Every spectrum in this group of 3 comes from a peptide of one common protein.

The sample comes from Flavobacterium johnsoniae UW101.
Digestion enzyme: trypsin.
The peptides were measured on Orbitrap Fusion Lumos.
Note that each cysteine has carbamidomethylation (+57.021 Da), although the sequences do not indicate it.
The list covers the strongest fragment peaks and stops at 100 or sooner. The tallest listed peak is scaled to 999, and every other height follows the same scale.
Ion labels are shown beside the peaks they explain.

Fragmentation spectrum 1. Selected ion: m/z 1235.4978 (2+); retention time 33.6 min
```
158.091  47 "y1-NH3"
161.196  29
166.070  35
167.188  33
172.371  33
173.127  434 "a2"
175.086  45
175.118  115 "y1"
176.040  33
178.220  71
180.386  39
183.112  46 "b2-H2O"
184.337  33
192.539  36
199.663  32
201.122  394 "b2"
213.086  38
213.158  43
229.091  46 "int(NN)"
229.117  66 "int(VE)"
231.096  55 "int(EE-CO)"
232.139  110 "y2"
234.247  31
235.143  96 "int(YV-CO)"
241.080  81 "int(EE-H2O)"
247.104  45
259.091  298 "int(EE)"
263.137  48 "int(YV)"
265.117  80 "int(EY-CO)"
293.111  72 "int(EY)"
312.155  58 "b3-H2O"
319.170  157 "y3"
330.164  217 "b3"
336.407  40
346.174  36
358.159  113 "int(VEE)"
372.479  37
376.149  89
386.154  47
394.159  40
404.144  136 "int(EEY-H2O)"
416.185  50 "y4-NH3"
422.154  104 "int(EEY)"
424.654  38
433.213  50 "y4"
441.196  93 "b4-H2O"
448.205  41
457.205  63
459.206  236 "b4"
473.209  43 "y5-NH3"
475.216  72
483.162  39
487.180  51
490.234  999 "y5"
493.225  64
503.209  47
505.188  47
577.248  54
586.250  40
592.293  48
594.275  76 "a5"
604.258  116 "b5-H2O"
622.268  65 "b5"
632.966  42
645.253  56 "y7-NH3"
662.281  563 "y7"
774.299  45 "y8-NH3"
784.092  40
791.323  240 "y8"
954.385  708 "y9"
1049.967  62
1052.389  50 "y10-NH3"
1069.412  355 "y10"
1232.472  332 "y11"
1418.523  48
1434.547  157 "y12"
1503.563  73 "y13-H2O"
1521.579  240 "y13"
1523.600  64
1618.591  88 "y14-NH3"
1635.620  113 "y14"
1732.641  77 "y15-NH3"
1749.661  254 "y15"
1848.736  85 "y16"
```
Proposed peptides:
#1 TVEEYVNNSW[+15.9949]YDYEGDGNSGR | 0.90

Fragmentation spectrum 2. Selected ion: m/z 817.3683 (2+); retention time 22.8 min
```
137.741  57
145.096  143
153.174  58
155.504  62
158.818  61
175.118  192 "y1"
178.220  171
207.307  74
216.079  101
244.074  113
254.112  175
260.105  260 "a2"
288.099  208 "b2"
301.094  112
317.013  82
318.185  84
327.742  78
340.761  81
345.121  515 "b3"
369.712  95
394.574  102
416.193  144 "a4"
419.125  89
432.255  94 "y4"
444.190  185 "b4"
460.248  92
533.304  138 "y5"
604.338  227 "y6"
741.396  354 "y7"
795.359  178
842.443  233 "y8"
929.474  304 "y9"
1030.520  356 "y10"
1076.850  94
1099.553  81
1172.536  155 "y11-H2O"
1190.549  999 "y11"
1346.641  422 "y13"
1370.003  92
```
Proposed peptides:
#1 [+26.0157]-TCGVCTSTHATASVR | 0.85

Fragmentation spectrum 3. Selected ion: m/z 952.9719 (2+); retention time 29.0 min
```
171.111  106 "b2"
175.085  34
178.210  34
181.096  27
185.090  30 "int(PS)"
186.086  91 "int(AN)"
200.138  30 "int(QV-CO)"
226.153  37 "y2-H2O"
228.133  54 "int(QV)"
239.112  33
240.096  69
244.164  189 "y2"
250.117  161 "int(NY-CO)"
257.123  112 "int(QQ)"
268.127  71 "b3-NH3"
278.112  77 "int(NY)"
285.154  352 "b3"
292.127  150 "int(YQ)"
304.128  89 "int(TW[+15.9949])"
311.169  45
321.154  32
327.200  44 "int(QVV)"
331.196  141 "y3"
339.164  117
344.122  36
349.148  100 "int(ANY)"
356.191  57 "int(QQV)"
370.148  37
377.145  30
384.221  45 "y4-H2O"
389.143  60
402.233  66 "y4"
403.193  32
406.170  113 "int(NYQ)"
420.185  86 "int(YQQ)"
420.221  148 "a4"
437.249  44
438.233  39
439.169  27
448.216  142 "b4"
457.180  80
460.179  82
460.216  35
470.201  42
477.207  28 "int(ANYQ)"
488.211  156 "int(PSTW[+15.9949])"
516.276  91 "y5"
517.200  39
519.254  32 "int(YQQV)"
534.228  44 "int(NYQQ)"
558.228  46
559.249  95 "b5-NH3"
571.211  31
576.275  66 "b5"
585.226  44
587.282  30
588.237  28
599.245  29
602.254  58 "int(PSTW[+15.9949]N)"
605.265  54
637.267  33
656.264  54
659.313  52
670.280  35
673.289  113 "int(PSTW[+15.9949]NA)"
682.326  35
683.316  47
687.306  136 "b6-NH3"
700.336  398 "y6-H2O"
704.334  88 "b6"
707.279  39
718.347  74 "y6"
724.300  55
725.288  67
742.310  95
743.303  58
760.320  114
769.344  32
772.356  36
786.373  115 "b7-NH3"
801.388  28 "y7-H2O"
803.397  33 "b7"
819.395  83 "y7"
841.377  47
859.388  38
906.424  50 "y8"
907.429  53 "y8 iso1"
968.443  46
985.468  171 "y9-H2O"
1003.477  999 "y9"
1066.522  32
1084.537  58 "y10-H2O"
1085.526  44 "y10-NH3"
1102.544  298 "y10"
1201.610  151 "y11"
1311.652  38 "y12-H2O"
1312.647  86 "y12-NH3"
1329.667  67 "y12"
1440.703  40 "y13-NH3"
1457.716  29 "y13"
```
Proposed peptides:
#1 VANYQQVVPSTW[+15.9949]NASPK | 0.90

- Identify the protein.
  Nickel-dependent hydrogenase, large subunit (Fjoh_3907, A5FD05).

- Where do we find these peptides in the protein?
  TCGVCTSTHATASVR (60-74), TVEEYVNNSWYDYEGDGNSGR (324-344), VANYQQVVPSTWNASPK (499-515).

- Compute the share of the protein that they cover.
  Coverage = 53/578 residues = 9%.